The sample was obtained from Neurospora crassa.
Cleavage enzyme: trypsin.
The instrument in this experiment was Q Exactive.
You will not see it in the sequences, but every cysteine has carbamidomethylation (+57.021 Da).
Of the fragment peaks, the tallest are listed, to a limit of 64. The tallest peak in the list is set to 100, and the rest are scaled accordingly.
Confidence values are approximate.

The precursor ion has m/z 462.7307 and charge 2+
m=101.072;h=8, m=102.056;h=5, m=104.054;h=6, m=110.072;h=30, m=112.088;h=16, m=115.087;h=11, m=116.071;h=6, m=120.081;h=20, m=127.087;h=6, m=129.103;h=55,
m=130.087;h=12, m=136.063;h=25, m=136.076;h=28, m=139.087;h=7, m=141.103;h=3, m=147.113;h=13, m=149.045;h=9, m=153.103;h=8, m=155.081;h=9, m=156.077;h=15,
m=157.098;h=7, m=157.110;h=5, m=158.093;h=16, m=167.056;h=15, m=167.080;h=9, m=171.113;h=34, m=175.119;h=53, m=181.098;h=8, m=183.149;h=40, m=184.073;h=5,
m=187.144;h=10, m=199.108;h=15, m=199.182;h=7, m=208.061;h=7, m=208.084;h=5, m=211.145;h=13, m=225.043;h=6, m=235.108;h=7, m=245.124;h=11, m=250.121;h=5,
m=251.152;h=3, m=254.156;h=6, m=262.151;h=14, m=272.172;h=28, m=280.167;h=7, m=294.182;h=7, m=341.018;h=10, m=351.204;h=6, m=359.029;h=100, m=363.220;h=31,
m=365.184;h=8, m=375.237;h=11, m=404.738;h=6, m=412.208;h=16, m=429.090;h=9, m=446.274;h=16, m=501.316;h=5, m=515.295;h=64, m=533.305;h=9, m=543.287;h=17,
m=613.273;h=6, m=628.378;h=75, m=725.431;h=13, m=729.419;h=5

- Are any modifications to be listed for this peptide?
  Yes, specifically phosphorylation on S4.

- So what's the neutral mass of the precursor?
  Neutral mass: 923.447 Da; formula: (m/z − 1.00728) × 2.

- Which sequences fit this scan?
  TPLS[Phospho]AISR (99%)

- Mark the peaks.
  {"112.088": "R-17 immonium", "157.110": "y(1)-18", "158.093": "y(1)-17", "171.113": "a(2)", "175.119": "y(1)", "181.098": "b(2)-18", "199.108": "b(2)", "245.124": "y(2)-17", "262.151": "y(2)", "294.182": "b(3)-18", "363.220": "y(7)-98^2", "375.237": "y(3)", "412.208": "y(7)^2", "446.274": "y(4)", "515.295": "y(5)-98", "613.273": "y(5)", "628.378": "y(6)-98", "725.431": "y(7)-98"}